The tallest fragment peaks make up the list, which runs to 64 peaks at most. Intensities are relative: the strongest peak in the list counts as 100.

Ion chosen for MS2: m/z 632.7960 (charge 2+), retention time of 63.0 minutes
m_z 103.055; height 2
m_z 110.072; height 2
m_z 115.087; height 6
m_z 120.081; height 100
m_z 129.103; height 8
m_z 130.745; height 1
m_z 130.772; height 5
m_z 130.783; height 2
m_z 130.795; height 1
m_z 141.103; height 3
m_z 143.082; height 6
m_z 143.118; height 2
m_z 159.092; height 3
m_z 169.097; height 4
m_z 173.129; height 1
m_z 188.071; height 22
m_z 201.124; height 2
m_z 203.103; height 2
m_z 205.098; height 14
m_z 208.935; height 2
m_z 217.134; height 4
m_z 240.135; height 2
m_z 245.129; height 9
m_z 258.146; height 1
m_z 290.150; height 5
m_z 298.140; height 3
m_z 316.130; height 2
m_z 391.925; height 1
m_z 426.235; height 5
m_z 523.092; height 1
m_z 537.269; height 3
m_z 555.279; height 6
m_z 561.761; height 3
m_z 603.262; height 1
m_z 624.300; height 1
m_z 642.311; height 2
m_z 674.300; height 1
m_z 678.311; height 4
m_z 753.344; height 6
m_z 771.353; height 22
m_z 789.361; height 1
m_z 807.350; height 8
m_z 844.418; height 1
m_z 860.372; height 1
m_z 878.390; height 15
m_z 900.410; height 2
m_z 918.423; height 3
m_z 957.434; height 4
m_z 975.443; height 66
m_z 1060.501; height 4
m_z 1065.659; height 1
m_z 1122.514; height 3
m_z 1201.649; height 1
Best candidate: AAFPAEKESEW
How sure: 0.99
PTMs: none; Molecular formula: C58H81N13O19; Precursor mass error: +0.2 ppm; Cleavages seen: 7 of 10; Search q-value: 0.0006; Protein: Serine/threonine-protein phosphatase CPPED1 (CPPED1, Q9BRF8); Residues: 19-29; Organism: Homo sapiens
Fragment ions: 205.098: y1; 678.311: y5; 807.350: y6; 878.390: y7; 975.443: y8; 1122.514: y9; 561.761: y9 2+; 143.082: b2; 290.150: b3; 844.418: b8; 1060.501: b10; 316.130: y2-H2O; 860.372: y7-H2O; 957.434: y8-H2O; 115.087: a2; 141.103: int. PA-CO; 169.097: int. PA; 217.134: int. FP-CO; 240.135: int. EK-H2O; 245.129: int. FP; 258.146: int. EK; 298.140: int. PAE; 426.235: int. PAEK; 555.279: int. PAEKE; 642.311: int. PAEKES; 120.081: imm F; 159.092: imm W

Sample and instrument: The sample comes from Homo sapiens. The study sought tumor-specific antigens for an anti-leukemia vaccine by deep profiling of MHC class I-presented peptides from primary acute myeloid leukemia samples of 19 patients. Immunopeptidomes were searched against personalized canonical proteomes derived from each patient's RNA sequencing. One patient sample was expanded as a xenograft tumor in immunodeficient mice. Experimental condition: material: leukemic blasts; clinical group: acute myeloid leukemia; extract: MHC class I peptides. No protease was used to prepare these peptides. The mass spectrometer used for acquisition was Q Exactive HF.